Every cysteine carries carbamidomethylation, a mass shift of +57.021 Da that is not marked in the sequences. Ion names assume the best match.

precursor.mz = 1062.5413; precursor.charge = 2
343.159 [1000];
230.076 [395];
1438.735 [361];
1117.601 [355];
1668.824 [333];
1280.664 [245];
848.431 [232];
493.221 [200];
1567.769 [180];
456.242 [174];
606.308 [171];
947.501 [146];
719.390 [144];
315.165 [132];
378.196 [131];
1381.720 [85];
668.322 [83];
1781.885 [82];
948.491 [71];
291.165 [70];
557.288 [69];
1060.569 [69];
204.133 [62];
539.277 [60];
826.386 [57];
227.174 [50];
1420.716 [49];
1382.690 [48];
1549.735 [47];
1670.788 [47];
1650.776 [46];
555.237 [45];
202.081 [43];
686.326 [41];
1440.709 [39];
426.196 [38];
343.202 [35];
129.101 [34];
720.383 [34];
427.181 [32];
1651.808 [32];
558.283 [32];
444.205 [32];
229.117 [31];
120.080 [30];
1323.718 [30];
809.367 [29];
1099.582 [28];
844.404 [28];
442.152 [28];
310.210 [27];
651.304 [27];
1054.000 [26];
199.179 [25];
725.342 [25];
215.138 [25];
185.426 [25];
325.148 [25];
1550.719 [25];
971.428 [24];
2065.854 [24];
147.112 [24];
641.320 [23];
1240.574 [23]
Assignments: 147.112 = y1 +K | 204.133 = y2 +G | 291.165 = y3 +S | 378.196 = y4 +S | 493.221 = y5 +D | 606.308 = y6 +L | 719.390 = y7 +L | 848.431 = y8 +E | 947.501 = y9 +V | 1060.569 = y10 +L | 1117.601 = y11 +G | 1280.664 = y12 +Y | 1381.720 = y13 +T | 1438.735 = y14 +G | 1567.769 = y15 +E | 1668.824 = y16 +T | 1781.885 = y17 +L | 230.076 = b2 +ND | 343.159 = b3 +L | 456.242 = b4 +L | 557.288 = b5 +T | 686.326 = b6 +E | 844.404 = b8 +GT | 129.101 = y1-H2O | 1099.582 = y11-H2O | 1420.716 = y14-H2O | 1651.808 = y16-NH3 | 325.148 = b3-H2O | 539.277 = b5-H2O | 668.322 = b6-H2O | 725.342 = b7-H2O | 826.386 = b8-H2O | 202.081 = a2 | 315.165 = a3 | 199.179 = internal-LL-CO | 215.138 = internal-LT | 227.174 = internal-LL | 229.117 = internal-DL
Best hit: NDLLTEGTYGLVELLDSSGK
Conf.: 99%
Mass error: +2.2 ppm | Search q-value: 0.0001

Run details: Sample organism: Marchantia polymorpha. Sample details: run type: fraction series; material: thallus with rhizoids; pooled conditions: Tak-1, Tak-2, Mpfer-1, Mpmri-1; extract: strong cation exchange fractionation; fraction: SCX fraction 6. Protein cleavage by trypsin. Instrument: Q Exactive Plus, HCD.